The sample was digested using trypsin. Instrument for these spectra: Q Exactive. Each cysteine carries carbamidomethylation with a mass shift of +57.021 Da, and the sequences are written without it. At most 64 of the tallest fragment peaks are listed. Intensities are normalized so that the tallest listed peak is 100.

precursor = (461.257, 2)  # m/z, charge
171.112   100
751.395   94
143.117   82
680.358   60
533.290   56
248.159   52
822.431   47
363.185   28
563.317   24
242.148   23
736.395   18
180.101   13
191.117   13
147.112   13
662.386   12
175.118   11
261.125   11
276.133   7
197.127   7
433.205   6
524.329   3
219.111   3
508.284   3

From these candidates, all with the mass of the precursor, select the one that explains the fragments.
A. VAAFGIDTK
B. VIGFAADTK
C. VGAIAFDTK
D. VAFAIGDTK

A, that is, VAAFGIDTK.

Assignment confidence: 99%
Fragment annotation:
143.117,a2
147.112,y1
171.112,b2
191.117,int. AF-CO
219.111,int. AF
242.148,b3
248.159,y2
276.133,int. AFG
363.185,y3
433.205,int. FGID
533.290,y5
680.358,y6
751.395,y7
822.431,y8